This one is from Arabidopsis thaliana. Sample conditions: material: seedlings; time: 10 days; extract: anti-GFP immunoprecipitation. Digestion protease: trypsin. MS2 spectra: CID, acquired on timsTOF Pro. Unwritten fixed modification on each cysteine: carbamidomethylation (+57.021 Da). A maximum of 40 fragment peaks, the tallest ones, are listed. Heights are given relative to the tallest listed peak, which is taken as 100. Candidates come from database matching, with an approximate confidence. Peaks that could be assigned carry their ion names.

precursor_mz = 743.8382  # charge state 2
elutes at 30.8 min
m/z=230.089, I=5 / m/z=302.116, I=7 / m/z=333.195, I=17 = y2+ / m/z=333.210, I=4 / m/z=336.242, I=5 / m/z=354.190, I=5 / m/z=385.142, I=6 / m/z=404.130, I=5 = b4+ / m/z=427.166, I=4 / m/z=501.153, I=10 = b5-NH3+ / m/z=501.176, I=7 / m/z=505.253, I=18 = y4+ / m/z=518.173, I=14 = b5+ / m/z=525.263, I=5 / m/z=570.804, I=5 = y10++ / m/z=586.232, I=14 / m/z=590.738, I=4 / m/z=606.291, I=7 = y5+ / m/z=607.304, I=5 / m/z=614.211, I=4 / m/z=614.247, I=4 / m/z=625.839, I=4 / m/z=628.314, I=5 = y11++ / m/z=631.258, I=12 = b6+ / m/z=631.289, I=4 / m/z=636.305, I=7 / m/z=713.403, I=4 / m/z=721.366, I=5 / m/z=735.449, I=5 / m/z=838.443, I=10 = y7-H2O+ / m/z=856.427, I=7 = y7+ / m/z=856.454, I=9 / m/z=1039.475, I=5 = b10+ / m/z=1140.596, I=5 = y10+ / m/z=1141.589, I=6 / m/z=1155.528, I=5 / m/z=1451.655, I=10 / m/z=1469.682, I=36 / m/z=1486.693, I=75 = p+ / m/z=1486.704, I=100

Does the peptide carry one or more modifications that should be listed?
No, there is none to report.

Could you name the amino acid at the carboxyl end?
K, lysine.

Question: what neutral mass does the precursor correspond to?
Mass (neutral) 1485.662 Da, computed as (m/z − 1.00728) × 2.

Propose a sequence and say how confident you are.
1. CADGNILHTGDWK	0.99

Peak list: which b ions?
b4, b5, b6 and b10.

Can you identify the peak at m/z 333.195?
The m/z 333.195 peak is y2+, meaning the last 2 residues (WK), charge 1+.